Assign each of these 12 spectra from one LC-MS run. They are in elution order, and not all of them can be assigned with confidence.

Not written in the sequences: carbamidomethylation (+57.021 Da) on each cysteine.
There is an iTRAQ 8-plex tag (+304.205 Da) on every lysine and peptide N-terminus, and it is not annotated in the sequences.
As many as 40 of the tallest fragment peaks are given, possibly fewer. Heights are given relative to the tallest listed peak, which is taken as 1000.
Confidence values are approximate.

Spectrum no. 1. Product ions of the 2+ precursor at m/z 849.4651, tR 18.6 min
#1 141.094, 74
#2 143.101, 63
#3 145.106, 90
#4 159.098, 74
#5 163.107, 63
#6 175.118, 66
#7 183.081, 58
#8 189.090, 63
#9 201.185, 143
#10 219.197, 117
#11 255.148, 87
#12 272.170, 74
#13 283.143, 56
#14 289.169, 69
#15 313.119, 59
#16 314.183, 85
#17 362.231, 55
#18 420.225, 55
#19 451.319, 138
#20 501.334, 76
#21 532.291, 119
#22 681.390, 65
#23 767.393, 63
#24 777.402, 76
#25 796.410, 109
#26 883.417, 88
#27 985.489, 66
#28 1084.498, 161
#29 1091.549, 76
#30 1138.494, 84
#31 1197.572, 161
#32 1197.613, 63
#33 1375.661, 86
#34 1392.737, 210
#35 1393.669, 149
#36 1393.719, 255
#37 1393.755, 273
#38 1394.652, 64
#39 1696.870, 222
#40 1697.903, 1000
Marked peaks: y1 = 175.118, y2-NH3 = 255.148, y2 = 272.170, b2 = 501.334, y4 = 532.291, y6 = 796.410, y7 = 883.417, y10 = 1084.498, y11 = 1197.572, p = 1697.903
Plausible peptides:
* PVLGGSSTYPYPR (prob. 0.99)
Cleavages seen: 7 of 12
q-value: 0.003

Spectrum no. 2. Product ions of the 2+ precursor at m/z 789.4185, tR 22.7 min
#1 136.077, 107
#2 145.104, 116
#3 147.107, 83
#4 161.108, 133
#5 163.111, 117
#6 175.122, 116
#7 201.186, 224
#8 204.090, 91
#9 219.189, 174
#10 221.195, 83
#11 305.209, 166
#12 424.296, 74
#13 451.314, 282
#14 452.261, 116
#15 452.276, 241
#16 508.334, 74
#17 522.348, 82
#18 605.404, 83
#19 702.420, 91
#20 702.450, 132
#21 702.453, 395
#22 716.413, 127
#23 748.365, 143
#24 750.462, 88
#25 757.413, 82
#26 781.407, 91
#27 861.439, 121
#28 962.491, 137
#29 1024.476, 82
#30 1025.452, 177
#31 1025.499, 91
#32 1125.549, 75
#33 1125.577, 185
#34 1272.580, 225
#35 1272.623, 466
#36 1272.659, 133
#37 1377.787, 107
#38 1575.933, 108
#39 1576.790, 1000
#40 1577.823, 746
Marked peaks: imm(Y) = 136.077, tag ion = 305.209, b1 = 452.276, y7 = 748.365, y8 = 861.439, y9 = 962.491, y10 = 1125.549
Plausible peptides:
* FYTLTTGANER at M+1 (prob. 0.85)
* none of these (prob. 0.15)
Cleavages seen: 4 of 10
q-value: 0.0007

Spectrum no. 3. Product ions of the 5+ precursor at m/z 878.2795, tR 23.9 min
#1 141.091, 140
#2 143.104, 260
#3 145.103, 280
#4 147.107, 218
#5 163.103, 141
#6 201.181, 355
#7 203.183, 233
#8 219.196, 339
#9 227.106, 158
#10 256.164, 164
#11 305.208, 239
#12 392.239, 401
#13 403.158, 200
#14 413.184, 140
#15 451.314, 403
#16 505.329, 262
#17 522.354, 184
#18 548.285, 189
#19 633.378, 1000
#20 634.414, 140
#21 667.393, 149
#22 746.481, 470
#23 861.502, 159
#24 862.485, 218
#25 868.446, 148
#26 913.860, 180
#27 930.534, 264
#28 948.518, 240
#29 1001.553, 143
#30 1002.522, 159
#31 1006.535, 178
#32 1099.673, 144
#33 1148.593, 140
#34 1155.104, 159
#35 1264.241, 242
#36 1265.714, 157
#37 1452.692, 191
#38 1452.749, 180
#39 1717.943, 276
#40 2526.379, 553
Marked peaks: GVV internal = 256.164, tag ion = 305.208, b1 = 392.239, y1 = 451.314, b2 = 505.329, b3 = 633.378, y3 = 667.393, b4 = 746.481, b5 = 861.502, y16³⁺ = 913.860, b6-H2O = 930.534, b6 = 948.518, b7-H2O = 1001.553, b7-NH3 = 1002.522, y4 = 1099.673, b8 = 1148.593
Plausible peptides:
* SLQLDSAEDNN(+0.98)GVVIPDDVKPEEVDKSEK (prob. 0.50)
* SLQLDSAEDNNGVVIPDDVKPEEVDKSEK at M+1 (prob. 0.30)
* SLQLDSAEDN(+0.98)NGVVIPDDVKPEEVDKSEK (prob. 0.10)
The extra dalton could be deamidation or an isotope peak.

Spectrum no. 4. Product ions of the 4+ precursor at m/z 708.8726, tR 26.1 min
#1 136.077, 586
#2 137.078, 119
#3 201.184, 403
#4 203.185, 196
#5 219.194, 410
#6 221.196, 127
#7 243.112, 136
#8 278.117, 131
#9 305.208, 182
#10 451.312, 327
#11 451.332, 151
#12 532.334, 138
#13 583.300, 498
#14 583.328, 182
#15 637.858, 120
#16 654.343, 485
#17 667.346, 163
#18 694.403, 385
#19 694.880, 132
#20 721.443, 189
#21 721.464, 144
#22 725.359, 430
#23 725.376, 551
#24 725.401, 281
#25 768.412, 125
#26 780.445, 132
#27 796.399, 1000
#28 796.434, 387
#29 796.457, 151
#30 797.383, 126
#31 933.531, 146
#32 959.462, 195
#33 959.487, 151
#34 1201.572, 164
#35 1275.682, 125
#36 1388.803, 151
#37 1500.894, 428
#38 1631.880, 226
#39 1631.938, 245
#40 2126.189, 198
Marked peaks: imm(Y) = 136.077, y1 = 451.312, b2 = 583.300, y9²⁺ = 637.858, b3 = 654.343, y10²⁺ = 694.403, y4 = 721.443, b4 = 725.376, b5 = 796.399, y6 = 933.531, b6 = 959.487, b8 = 1201.572, y11 = 1500.894, y12 = 1631.938
Plausible peptides:
* YDAAAYNQMILNARPN(+0.98)GVNK (prob. 0.95)
Cleavages seen: 12 of 19
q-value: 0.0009

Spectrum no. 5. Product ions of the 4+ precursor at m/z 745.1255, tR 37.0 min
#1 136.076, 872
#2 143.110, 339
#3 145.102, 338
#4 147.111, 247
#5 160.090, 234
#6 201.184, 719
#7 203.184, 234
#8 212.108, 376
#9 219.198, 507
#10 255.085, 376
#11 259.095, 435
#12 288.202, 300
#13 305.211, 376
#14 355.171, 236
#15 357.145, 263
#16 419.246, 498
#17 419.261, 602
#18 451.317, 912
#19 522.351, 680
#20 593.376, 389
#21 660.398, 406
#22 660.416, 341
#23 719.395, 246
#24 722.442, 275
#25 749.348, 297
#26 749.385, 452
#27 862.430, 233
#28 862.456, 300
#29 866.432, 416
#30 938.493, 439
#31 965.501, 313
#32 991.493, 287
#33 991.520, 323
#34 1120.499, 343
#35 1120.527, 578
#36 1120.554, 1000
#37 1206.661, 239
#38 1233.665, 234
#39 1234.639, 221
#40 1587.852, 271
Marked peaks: imm(Y) = 136.076, tag ion = 305.211, y1 = 451.317, y2 = 522.351, y4 = 722.442, b4 = 749.385, b5 = 862.456, y6 = 938.493, b6 = 991.493, b7 = 1120.554
Plausible peptides:
* SQNN(+0.98)LEELYLMNDGISEEAAK (prob. 0.45)
* SQN(+0.98)NLEELYLMNDGISEEAAK (prob. 0.35)
* SQ(+0.98)NNLEELYLMNDGISEEAAK (prob. 0.05)
The peaks do not settle the modification site.

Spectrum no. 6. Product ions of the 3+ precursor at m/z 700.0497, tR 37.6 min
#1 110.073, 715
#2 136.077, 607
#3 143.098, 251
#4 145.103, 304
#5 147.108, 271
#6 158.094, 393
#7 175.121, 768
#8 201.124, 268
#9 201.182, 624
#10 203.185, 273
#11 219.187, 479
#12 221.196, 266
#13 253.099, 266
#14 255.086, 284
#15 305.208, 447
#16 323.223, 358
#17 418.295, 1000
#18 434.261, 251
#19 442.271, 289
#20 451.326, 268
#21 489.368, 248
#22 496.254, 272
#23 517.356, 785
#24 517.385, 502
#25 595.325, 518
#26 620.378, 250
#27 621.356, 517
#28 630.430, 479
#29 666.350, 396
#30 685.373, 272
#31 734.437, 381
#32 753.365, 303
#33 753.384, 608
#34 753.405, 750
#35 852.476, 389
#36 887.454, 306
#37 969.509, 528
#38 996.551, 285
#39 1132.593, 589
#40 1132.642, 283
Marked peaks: imm(Y) = 136.077, y1-NH3 = 158.094, y1 = 175.121, b1 = 418.295, a2 = 489.368, y4 = 496.254, b2 = 517.356, y5 = 595.325, y6 = 666.350, y7 = 753.384, b8 = 1132.593
Plausible peptides:
* IVIANDSDLVSAVSYAR at M+1 (prob. 0.90)
* IVIAN(+0.98)DSDLVSAVSYAR (prob. 0.05)
The extra dalton could be deamidation or an isotope peak.
Cleavages seen: 8 of 16
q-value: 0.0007

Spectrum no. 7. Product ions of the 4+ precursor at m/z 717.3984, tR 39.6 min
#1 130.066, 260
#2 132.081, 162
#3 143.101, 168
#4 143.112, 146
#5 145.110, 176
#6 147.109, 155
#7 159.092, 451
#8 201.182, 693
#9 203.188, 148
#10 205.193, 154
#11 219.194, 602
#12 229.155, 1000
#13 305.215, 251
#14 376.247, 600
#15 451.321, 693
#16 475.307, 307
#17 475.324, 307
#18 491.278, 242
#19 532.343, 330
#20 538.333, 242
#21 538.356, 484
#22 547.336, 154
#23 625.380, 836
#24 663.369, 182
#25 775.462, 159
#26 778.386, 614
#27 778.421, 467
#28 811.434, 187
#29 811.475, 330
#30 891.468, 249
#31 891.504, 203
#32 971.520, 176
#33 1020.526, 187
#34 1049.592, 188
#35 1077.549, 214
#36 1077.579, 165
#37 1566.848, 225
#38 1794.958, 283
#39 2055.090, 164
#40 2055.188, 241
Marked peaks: imm(W) = 159.092, b1 = 376.247, y1 = 451.321, b2 = 475.324, b3 = 532.343, y2 = 538.356, y3 = 625.380, b4 = 663.369, b5 = 778.421, y4 = 811.475, b6 = 891.504, b13²⁺ = 971.520, b7 = 1020.526, b8 = 1077.549, b10 = 1566.848, b12 = 1794.958
Plausible peptides:
* AVGMDLEGGKVEFLWSSK at M+1 (prob. 0.99)
Cleavages seen: 15 of 17
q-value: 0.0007

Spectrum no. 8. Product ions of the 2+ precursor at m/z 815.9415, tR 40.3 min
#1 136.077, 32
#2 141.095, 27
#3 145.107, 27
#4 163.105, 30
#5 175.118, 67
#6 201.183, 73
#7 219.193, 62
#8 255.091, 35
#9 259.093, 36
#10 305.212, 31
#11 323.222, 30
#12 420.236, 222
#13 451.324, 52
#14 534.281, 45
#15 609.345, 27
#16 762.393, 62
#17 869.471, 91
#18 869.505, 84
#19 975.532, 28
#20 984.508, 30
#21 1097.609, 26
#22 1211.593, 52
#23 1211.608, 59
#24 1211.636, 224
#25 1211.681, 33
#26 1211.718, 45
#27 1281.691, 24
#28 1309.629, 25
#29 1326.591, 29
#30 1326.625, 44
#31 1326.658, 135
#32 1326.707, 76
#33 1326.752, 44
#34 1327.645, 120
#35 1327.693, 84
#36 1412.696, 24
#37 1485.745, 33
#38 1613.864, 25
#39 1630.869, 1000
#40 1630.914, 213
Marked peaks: imm(Y) = 136.077, y1 = 175.118, tag ion = 305.212, b1 = 420.236, b2 = 534.281, y5 = 609.345, b4 = 762.393, y7 = 869.471, y8 = 984.508, y9 = 1097.609, y10 = 1211.636, p = 1630.869
Plausible peptides:
* N(+0.98)NIDFLSLYAR (prob. 0.99)
Cleavages seen: 6 of 10
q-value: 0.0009

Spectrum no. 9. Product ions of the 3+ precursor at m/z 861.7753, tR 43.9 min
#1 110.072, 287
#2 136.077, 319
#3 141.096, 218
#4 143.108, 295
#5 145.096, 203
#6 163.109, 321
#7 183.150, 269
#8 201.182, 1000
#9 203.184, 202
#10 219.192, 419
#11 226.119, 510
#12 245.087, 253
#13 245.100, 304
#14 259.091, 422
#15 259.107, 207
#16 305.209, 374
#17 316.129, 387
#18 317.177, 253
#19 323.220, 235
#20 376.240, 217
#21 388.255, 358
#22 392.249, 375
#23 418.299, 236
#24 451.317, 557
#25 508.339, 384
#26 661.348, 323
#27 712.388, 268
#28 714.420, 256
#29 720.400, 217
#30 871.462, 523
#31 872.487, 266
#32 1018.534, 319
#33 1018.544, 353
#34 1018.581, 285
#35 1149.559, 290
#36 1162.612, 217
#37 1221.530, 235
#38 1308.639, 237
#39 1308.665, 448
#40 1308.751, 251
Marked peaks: imm(Y) = 136.077, tag ion = 305.209, b1 = 392.249, y1 = 451.317, b4 = 661.348, y3 = 712.388, b6 = 871.462, b7 = 1018.544, y7 = 1221.530
Plausible peptides:
* SPDGPIFMVICGEYTCK at M+1 (prob. 0.55)
* none of these (prob. 0.45)

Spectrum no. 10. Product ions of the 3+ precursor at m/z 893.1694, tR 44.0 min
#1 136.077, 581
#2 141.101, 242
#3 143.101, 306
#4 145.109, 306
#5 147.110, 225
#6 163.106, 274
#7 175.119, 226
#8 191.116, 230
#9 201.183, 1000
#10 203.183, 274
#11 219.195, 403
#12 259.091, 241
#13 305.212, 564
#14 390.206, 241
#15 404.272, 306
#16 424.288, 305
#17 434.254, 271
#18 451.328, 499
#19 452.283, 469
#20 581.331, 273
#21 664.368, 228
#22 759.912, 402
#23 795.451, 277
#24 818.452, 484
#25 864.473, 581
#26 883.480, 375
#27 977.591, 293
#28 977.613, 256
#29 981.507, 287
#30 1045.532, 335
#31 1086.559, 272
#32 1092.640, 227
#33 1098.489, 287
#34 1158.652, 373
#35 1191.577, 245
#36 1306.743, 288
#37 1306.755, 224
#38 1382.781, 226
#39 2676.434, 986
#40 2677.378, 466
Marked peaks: imm(Y) = 136.077, tag ion = 305.212, a1 = 424.288, y1 = 451.328, b1 = 452.283, b2 = 581.331, b3-H2O = 664.368, y10²⁺ = 759.912, b4 = 795.451, b5-H2O = 864.473, y5 = 977.613, b6 = 1045.532, y6 = 1092.640, b7 = 1158.652, y8 = 1306.755
Plausible peptides:
* FETLSYLPDLTDEQLRK at M+1 (prob. 0.99)
Cleavages seen: 9 of 16
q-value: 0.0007

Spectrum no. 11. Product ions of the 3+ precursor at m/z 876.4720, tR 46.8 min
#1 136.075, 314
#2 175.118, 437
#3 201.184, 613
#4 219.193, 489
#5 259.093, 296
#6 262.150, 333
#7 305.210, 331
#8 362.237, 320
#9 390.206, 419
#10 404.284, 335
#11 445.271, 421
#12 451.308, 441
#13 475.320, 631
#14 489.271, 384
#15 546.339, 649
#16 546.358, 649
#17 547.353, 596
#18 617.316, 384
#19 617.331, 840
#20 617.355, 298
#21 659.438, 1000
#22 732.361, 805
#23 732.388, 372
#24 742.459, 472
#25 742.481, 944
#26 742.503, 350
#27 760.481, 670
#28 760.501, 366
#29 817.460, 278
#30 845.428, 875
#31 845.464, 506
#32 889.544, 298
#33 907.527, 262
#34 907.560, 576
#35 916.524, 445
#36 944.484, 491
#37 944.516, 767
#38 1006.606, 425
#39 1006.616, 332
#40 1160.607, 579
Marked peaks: y1 = 175.118, y2 = 262.150, tag ion = 305.210, b1 = 362.237, y3 = 390.206, b2 = 475.320, y4 = 489.271, b3 = 546.358, y5 = 617.331, b4 = 659.438, y6 = 732.361, b5-H2O = 742.481, b5 = 760.481, y7 = 845.464, b6-H2O = 889.544, b6 = 907.560, y8 = 944.516, b7 = 1006.616, y10 = 1160.607
Plausible peptides:
* GLAITFVSSTADSEVLN(+0.98)QVQSR (prob. 0.95)
Cleavages seen: 16 of 21
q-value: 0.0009

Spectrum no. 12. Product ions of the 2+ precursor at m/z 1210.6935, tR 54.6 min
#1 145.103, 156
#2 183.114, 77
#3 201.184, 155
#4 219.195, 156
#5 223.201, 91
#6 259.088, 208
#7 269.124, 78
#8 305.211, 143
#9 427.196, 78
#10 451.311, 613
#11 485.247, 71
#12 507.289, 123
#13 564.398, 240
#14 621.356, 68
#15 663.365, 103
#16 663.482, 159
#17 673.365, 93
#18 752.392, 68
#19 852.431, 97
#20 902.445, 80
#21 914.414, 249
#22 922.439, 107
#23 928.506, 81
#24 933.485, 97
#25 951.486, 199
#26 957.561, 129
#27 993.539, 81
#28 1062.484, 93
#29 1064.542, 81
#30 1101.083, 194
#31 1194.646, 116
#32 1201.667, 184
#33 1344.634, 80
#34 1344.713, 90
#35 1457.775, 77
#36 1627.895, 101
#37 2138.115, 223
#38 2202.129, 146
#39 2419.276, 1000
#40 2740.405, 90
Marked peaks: y1 = 451.311, y2 = 564.398, b3 = 663.365, y3 = 663.482, b5-NH3 = 922.439, b13²⁺ = 928.506, p-NH3²⁺ = 1201.667, b8 = 1344.713, b9 = 1457.775, b11 = 1627.895
Plausible peptides:
* SDREFLYEILGEVIK at M+1 (prob. 0.65)
* none of these (prob. 0.35)

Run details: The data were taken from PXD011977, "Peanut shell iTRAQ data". Species: Arachis hypogaea. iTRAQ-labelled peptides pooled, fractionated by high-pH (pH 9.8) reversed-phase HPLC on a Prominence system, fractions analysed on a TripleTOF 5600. The sample: run type: fraction series; material: shell; extract: high-pH reversed-phase peptide fraction; itraq channels: mixed treatment conditions. Protease for the digest: trypsin. Note that the instrument was TripleTOF 5600.